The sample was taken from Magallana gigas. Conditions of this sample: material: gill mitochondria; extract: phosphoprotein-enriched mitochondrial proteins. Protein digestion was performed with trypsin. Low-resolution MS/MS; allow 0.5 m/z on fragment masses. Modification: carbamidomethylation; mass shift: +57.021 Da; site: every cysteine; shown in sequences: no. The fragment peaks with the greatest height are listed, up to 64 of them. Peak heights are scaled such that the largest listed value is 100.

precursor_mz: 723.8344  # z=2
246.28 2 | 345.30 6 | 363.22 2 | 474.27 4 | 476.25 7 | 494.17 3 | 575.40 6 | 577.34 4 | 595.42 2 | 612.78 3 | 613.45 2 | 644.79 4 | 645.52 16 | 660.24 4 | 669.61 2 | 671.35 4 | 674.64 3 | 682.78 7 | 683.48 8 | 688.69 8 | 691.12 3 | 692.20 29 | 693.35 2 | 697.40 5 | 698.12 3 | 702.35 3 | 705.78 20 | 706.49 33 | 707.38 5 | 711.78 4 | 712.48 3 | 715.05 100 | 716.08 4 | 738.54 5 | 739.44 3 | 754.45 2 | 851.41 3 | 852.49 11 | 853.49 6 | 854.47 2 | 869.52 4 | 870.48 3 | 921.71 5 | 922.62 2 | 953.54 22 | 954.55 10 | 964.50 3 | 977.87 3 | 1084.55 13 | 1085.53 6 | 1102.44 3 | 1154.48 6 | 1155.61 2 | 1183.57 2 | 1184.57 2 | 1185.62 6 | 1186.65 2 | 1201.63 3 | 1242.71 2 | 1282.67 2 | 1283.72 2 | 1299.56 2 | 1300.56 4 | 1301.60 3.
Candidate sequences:
1. M[Oxidation]GGTMTNYTEVVK [0.99]
Molecular formula: C60H99N15O22S2 | Precursor error: +0.8 ppm | Matched intensity: 57% | Bond coverage: 11 of 12 | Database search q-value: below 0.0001 | Stretches of unproven order: M1-G2
Ion assignments: y2 = 246.28; y3 = 345.30; y4 = 474.27; y5 = 575.40; y6 = 738.54; y7 = 852.49; y8 = 953.54; y9 = 1084.55; y10 = 1185.62; y11 = 1242.71; b4 = 363.22; b5 = 494.17; b10 = 1102.44; b11 = 1201.63; b12 = 1300.56; b5-H2O = 476.25; b6-H2O = 577.34; b7-NH3 = 692.20; b11-H2O = 1183.57; precursor-H2O^2+ = 715.05; b7-NH3 isotope = 693.35; y6 isotope = 739.44; y7 isotope = 853.49; y8 isotope = 954.55; y10 isotope = 1186.65; b12 isotope = 1301.60